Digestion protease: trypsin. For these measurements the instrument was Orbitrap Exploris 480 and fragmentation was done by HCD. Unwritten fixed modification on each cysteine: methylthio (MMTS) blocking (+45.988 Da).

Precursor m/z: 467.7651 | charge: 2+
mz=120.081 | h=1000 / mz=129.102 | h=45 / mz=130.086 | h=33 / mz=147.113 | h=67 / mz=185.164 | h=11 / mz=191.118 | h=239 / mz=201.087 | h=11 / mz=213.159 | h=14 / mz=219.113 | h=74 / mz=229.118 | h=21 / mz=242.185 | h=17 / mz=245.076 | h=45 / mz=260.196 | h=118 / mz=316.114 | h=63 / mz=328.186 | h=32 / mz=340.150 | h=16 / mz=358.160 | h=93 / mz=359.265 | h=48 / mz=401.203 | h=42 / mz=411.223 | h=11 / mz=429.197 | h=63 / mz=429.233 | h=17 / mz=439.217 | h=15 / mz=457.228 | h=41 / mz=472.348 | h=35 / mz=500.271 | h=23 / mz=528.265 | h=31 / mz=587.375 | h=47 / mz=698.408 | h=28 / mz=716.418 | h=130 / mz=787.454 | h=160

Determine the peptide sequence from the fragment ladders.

The 2+ precursor at m/z 467.7651 corresponds to a neutral mass of 933.516 Da.

y series, read from the C-terminus, starting from water plus a proton (19.018):
y1 147.113: +128.095 = K
y2 260.196: +113.083 = L/I
y3 359.265: +99.069 = V
y4 472.348: +113.083 = L/I
y5 587.375: +115.027 = D
y6 716.418: +129.043 = E
y7 787.454: +71.036 = A
From the last y ion to the whole peptide (MH+): 147.07 = F

Assigned peptide FAEDLVLK, theoretical mass 933.517 Da. The ladders do not distinguish L from I.

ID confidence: secure, 99%
Identified fragments:
y1 147.113
y2 260.196
y3 359.265
y4 472.348
y5 587.375
y6 716.418
y7 787.454
b2 219.113
y1-H2O 129.102
y1-NH3 130.086
y2-H2O 242.185
y6-H2O 698.408
a2 191.118
LV-CO internal 185.164
AE internal 201.087
LV internal 213.159
DL internal 229.118
ED internal 245.076
AED internal 316.114
DLV internal 328.186
EDL-H2O internal 340.150
EDL internal 358.160
AEDL internal 429.197
EDLV internal 457.228
immonium F 120.081